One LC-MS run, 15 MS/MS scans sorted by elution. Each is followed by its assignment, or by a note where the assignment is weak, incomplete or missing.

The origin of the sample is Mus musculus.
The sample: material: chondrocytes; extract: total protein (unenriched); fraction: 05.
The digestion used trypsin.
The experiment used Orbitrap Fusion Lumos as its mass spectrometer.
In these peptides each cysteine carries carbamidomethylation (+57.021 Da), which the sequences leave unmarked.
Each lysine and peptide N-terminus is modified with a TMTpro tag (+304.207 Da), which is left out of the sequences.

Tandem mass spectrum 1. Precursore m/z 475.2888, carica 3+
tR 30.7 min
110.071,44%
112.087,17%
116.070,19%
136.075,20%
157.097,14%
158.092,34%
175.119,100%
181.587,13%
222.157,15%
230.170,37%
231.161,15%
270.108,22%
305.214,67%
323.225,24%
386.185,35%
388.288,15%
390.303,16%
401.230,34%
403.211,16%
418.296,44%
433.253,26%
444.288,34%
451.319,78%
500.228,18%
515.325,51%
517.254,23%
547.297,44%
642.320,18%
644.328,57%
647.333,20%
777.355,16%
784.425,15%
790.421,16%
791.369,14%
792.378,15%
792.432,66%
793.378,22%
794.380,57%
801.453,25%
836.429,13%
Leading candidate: RAPGDTAK (prob. 90%)
Calculated monoisotopic mass: 1422.8440 Da
Matched intensity: 25%
Backbone bonds with an ion: 3 of 7
Protein: Peroxisomal biogenesis factor 19 (Pex19, Q8VCI5)
Position in protein: 53-60
Stretches of unproven order: A2-D5, T6-A7
Interpreted peaks: 451.32 -> y1 | 305.21 -> cleaved tag | 515.33 -> b2-NH3 | 401.23 -> b5++ | 801.45 -> b5 | 112.09 -> immonium R-NH3 | 231.16 -> b1++ | 784.43 -> b5-NH3

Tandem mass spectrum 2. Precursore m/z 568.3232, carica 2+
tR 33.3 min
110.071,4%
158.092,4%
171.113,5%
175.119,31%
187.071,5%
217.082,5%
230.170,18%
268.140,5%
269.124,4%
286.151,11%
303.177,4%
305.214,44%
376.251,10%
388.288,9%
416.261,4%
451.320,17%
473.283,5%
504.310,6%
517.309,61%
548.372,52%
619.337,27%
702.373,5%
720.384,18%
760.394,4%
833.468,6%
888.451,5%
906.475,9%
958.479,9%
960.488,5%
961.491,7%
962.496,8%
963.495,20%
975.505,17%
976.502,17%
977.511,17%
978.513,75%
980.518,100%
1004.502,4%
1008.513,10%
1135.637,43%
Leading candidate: AQDTLQR (prob. 99%)
Calculated monoisotopic mass: 1134.6318 Da
Matched intensity: 39%
Backbone bonds with an ion: 6 of 6
Protein: CCAAT/enhancer-binding protein gamma (Cebpg, P53568)
Position in protein: 87-93
Stretches of unproven order: none
Interpreted peaks: 517.31 -> y4 | 305.21 -> cleaved tag | 1135.64 -> p | 175.12 -> y1 | 619.34 -> b3 | 720.38 -> b4 | 286.15 -> y2-NH3 | 376.25 -> b1 | 833.47 -> b5 | 504.31 -> b2 | 702.37 -> b4-H2O | 303.18 -> y2 | 760.39 -> y6 | 416.26 -> y3 | 158.09 -> y1-NH3

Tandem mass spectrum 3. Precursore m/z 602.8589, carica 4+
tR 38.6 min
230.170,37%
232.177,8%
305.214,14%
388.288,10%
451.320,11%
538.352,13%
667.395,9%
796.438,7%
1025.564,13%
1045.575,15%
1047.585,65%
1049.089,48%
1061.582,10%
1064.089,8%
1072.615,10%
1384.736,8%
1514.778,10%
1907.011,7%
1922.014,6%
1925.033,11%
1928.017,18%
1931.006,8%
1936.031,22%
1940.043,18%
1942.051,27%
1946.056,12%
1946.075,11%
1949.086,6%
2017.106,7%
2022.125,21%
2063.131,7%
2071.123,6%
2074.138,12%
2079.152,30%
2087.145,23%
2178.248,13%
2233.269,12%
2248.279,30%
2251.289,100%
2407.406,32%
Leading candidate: KEGQEKEESK (prob. 90%)
Calculated monoisotopic mass: 2407.4065 Da
Matched intensity: 7%
Backbone bonds with an ion: 4 of 9
Protein: 26S proteasome non-ATPase regulatory subunit 7 (Psmd7, P26516)
Position in protein: 288-297
Stretches of unproven order: K1-K6
Interpreted peaks: 305.21 -> cleaved tag | 538.35 -> y2 | 451.32 -> y1 | 667.40 -> y3 | 796.44 -> y4

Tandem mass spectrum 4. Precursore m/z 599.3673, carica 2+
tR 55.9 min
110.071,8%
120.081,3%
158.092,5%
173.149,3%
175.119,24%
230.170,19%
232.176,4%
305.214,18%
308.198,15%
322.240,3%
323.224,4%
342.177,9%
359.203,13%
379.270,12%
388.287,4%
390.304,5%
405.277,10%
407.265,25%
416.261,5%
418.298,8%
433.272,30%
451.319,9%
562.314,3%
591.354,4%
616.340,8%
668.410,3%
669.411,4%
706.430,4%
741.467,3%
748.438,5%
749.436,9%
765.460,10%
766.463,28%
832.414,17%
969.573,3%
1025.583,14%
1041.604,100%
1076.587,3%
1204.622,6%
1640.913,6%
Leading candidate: QPPLVPSR (prob. 98%)
Calculated monoisotopic mass: 1196.7202 Da
Matched intensity: 36%
Backbone bonds with an ion: 4 of 7
Protein: Disabled homolog 2 (Dab2, P98078)
Position in protein: 660-667
Stretches of unproven order: P3-V5, P6-S7
Interpreted peaks: 433.27 -> b1 | 407.27 -> int. PPLV | 175.12 -> y1 | 305.21 -> cleaved tag | 308.20 -> int. PPL | 359.20 -> y3 | 765.46 -> y7 | 405.28 -> a1 | 342.18 -> y3-NH3 | 748.44 -> y7-NH3 | 158.09 -> y1-NH3 | 668.41 -> y6

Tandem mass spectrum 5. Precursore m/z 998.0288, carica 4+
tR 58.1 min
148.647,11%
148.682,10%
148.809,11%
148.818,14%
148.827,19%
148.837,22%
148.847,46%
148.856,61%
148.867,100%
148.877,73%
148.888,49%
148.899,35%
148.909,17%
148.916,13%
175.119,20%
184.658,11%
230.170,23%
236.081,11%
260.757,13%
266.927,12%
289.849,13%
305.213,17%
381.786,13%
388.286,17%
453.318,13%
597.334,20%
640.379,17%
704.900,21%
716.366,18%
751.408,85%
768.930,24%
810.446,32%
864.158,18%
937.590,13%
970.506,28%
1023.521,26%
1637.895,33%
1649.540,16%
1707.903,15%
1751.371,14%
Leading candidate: AKEVENEQTPVSEPEEEKGSQPGPPVER (prob. 90%)
Calculated monoisotopic mass: 3988.0847 Da
Matched intensity: 33%
Backbone bonds with an ion: 10 of 27
Protein: Band 4.1-like protein 2 (Epb41l2, O70318)
Position in protein: 27-54
Stretches of unproven order: A1-E3, V4-N6, P10-E13, P14-K18, G19-Q21, P22-G23, P24-E27
Interpreted peaks: 751.41 -> y7 | 1637.90 -> b9 | 810.45 -> b9-H2O++ | 970.51 -> y15++ | 1023.52 -> y10 | 768.93 -> b8++ | 704.90 -> b7++ | 597.33 -> y5 | 175.12 -> y1 | 305.21 -> cleaved tag | 640.38 -> b6++ | 937.59 -> b3

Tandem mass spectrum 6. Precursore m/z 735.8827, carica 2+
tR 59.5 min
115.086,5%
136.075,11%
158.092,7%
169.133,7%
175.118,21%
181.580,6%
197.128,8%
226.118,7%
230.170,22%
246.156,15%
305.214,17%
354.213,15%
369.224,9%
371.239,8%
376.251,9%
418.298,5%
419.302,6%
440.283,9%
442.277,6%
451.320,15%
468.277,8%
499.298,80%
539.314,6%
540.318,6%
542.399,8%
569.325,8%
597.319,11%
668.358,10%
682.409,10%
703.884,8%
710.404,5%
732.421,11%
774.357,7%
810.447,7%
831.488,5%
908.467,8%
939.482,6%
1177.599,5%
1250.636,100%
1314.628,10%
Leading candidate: YEIM[Oxidation]DGAPVR (prob. 99%)
Calculated monoisotopic mass: 1469.7509 Da
Matched intensity: 48%
Backbone bonds with an ion: 7 of 9
Protein: Vacuolar protein sorting-associated protein 26B (Vps26b, Q8C0E2)
Position in protein: 231-240
Stretches of unproven order: M4-D5, P8-V9
Interpreted peaks: 499.30 -> y5 | 175.12 -> y1 | 305.21 -> cleaved tag | 354.21 -> y3-NH3 | 136.08 -> immonium Y | 597.32 -> b2 | 682.41 -> a3 | 440.28 -> a1 | 371.24 -> y3 | 468.28 -> b1 | 569.33 -> a2 | 908.47 -> b5-CH4SO | 703.88 -> p-CH4SO++ | 810.45 -> y8-CH4SO | 158.09 -> y1-NH3 | 226.12 -> int. GAP | 442.28 -> y4 | 939.48 -> y9-CH4SO | 710.40 -> b3

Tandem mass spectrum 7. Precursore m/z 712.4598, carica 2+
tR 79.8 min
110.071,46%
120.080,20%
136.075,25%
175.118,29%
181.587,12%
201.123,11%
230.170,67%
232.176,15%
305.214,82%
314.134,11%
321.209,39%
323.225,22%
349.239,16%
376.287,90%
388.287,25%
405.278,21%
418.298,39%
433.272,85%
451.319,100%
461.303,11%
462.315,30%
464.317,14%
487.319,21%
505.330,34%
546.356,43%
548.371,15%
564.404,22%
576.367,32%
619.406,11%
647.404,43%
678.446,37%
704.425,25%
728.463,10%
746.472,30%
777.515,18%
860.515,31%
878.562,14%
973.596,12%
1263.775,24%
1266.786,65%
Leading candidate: QLTVNLK (prob. 99%)
Calculated monoisotopic mass: 1422.9055 Da
Matched intensity: 45%
Backbone bonds with an ion: 6 of 6
Protein: CD109 antigen (Cd109, Q8R422)
Position in protein: 946-952
Stretches of unproven order: none
Interpreted peaks: 451.32 -> y1 | 433.27 -> b1 | 305.21 -> cleaved tag | 647.40 -> b3 | 546.36 -> b2 | 678.45 -> y3 | 860.52 -> b5 | 746.47 -> b4 | 564.40 -> y2 | 405.28 -> a1 | 487.32 -> y6-H2O++ | 777.52 -> y4 | 878.56 -> y5 | 973.60 -> b6 | 619.41 -> a3 | 728.46 -> b4-H2O

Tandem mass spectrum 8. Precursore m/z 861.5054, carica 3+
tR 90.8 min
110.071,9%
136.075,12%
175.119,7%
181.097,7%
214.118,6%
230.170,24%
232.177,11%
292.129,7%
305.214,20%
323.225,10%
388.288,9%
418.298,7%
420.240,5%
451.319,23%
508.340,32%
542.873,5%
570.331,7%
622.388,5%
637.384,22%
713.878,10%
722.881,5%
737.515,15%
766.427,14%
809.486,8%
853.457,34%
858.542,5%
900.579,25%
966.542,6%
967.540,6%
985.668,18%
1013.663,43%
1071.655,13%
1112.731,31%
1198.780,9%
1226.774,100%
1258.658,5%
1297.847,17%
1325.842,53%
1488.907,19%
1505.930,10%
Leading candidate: KYIVNVYQISEEGK (prob. 99%)
Calculated monoisotopic mass: 2581.4937 Da
Matched intensity: 76%
Backbone bonds with an ion: 13 of 13
Protein: Fibronectin (Fn1, P11276)
Position in protein: 784-797
Stretches of unproven order: none
Interpreted peaks: 1226.77 -> b5 | 1325.84 -> b6 | 1013.66 -> b3 | 853.46 -> y5 | 508.34 -> y2 | 1112.73 -> b4 | 900.58 -> b2 | 451.32 -> y1 | 637.38 -> y3 | 305.21 -> cleaved tag | 1488.91 -> b7 | 985.67 -> a3 | 1297.85 -> a6 | 737.52 -> b1 | 766.43 -> y4 | 136.08 -> immonium Y | 1198.78 -> a5 | 292.13 -> int. YQ | 967.54 -> y6 isotope | 966.54 -> y6 | 214.12 -> int. VN

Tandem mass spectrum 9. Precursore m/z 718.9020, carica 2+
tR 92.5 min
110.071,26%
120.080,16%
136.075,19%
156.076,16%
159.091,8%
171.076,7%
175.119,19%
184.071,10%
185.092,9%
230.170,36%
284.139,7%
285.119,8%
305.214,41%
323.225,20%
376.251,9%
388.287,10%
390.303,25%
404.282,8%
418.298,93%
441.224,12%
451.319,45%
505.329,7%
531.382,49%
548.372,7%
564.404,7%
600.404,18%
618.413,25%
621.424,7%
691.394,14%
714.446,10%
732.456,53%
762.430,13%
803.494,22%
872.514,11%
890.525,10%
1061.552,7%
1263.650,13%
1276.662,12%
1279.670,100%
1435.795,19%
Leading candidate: AAFQLGSPWR (prob. 60%)
Interpreted peaks: 305.21 -> cleaved tag | 175.12 -> y1 | 120.08 -> immonium F | 441.22 -> y3-NH3 | 376.25 -> b1 | 159.09 -> immonium W | 1061.55 -> y9

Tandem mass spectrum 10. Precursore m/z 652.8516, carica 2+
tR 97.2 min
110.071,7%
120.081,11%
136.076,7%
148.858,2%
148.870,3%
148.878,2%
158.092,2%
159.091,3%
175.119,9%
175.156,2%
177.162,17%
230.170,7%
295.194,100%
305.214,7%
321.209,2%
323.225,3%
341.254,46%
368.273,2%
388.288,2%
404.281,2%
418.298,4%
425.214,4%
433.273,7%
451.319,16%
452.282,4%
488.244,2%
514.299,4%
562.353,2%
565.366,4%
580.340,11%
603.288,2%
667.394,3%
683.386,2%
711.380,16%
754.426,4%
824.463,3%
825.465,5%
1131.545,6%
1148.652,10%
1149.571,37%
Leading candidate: FLWESYR (prob. 90%)
Calculated monoisotopic mass: 1303.6886 Da
Matched intensity: 14%
Backbone bonds with an ion: 4 of 6
Protein: Eukaryotic translation initiation factor 3 subunit A (Eif3a, P23116)
Position in protein: 152-158
Stretches of unproven order: W3-E4, S5-Y6
Interpreted peaks: 120.08 -> immonium F | 175.12 -> y1 | 305.21 -> cleaved tag | 136.08 -> immonium Y | 425.21 -> y3 | 452.28 -> b1 | 565.37 -> b2 | 159.09 -> immonium W | 158.09 -> y1-NH3
Another precursor seems to contribute: QFMIFTQSSEK (3+, m/z 652.02): 451.32 -> y1 | 580.34 -> b2 | 667.39 -> y3 | 711.38 -> b3 | 754.43 -> y4 | 824.46 -> b4

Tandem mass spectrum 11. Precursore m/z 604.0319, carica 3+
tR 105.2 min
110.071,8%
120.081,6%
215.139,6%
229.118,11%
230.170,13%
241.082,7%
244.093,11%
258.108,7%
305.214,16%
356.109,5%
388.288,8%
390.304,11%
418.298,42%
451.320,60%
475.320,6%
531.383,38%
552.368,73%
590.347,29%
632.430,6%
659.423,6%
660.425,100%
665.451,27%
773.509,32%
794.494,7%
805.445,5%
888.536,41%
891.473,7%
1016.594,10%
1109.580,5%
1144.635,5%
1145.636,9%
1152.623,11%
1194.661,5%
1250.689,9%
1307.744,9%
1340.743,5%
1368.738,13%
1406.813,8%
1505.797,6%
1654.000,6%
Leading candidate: ILELDQELTK (prob. 99%)
Calculated monoisotopic mass: 1809.0745 Da
Matched intensity: 74%
Backbone bonds with an ion: 9 of 9
Protein: DNA repair protein RAD50 (Rad50, P70388)
Position in protein: 474-483
Stretches of unproven order: none
Interpreted peaks: 660.43 -> b3 | 552.37 -> y2 | 451.32 -> y1 | 418.30 -> b1 | 888.54 -> b5 | 531.38 -> b2 | 773.51 -> b4 | 665.45 -> y3 | 305.21 -> cleaved tag | 229.12 -> int. LD | 244.09 -> int. DQ | 390.30 -> a1 | 1016.59 -> b6 | 1145.64 -> b7 | 258.11 -> int. QE | 794.49 -> y4 | 215.14 -> int. LT | 632.43 -> a3

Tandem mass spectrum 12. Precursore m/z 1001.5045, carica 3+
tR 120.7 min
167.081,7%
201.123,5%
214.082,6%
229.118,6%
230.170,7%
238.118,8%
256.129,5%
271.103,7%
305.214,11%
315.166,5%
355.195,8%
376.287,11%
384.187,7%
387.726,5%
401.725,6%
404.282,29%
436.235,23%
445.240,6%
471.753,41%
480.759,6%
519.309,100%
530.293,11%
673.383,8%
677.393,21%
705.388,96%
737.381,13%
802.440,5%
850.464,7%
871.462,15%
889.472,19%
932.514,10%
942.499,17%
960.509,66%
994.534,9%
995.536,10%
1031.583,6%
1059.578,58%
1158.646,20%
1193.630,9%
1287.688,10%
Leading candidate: GM[Oxidation]LDIGDESLTDLEAQPYEAVFLR (prob. 60%)
Interpreted peaks: 889.47 -> b6-H2O | 737.38 -> b4 | 305.21 -> cleaved tag | 995.54 -> y8 isotope | 994.53 -> y8 | 1193.63 -> y10 | 673.38 -> b4-CH4SO | 850.46 -> b5

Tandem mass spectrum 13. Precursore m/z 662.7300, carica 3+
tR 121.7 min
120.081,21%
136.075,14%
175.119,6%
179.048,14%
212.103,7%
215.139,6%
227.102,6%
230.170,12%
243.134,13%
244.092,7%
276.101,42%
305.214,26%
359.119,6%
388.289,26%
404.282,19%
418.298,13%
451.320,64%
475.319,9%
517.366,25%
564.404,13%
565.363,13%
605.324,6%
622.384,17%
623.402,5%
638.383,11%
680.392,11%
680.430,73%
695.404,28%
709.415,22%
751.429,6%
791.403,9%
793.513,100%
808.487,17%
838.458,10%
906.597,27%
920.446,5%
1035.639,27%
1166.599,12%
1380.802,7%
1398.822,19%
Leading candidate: VLYLLELESGNK (prob. 99%)
Calculated monoisotopic mass: 1985.1694 Da
Matched intensity: 59%
Backbone bonds with an ion: 11 of 11
Protein: Small subunit processome component 20 homolog (Utp20, Q5XG71)
Position in protein: 2563-2574
Stretches of unproven order: none
Interpreted peaks: 793.51 -> b4 | 680.43 -> b3 | 451.32 -> y1 | 1035.64 -> b6 | 906.60 -> b5 | 305.21 -> cleaved tag | 517.37 -> b2 | 709.42 -> y4 | 404.28 -> b1 | 622.38 -> y3 | 136.08 -> immonium Y | 243.13 -> int. LE | 565.36 -> y2 | 838.46 -> y5 | 215.14 -> int. LE-CO

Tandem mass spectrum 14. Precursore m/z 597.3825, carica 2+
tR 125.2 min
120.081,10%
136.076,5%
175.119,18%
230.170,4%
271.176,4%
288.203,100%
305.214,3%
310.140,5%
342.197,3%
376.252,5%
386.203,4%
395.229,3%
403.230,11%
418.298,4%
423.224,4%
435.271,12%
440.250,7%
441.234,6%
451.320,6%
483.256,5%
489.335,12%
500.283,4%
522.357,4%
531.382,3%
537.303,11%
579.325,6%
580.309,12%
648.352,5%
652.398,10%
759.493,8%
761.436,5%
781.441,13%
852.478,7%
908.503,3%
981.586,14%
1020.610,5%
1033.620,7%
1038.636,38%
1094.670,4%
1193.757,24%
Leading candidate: LLLDLFR (prob. 40%); else IILDLFR (prob. 40%); else ARARLFR (prob. 10%)
Interpreted peaks under the best match: 1193.76 -> p | 175.12 -> y1 | 435.27 -> y3 | 120.08 -> immonium F | 759.49 -> b4 | 418.30 -> b1 | 531.38 -> b2 | 305.21 -> cleaved tag

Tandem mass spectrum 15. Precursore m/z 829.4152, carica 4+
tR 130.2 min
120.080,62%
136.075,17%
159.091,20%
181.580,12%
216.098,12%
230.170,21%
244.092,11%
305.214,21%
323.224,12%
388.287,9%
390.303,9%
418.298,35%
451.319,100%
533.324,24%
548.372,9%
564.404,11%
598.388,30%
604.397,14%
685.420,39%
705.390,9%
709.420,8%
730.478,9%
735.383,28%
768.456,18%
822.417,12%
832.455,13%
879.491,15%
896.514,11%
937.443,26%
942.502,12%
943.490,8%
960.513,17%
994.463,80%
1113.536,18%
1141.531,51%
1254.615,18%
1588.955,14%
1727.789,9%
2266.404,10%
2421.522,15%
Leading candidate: IDSDSDGFLTENELSQWIQM[Oxidation]SFK (prob. 99%)
Calculated monoisotopic mass: 3313.6310 Da
Matched intensity: 79%
Backbone bonds with an ion: 14 of 22
Protein: Reticulocalbin-2 (Rcn2, Q8BP92)
Position in protein: 76-98
Stretches of unproven order: S3-D4, T10-E13, L14-I18
Interpreted peaks: 451.32 -> y1 | 994.46 -> b7 | 120.08 -> immonium F | 1141.53 -> b8 | 685.42 -> y3 | 418.30 -> b1 | 598.39 -> y2 | 735.38 -> b4 | 937.44 -> b6 | 533.32 -> b2 | 305.21 -> cleaved tag | 159.09 -> immonium W | 768.46 -> y4-CH4SO | 1113.54 -> a8 | 1254.62 -> b9 | 960.51 -> y5 | 832.46 -> y4 | 216.10 -> int. SQ | 822.42 -> b5 | 942.50 -> y5-H2O | 896.51 -> y5-CH4SO | 244.09 -> int. EN | 1727.79 -> b13 | 390.30 -> a1 | 943.49 -> y5-NH3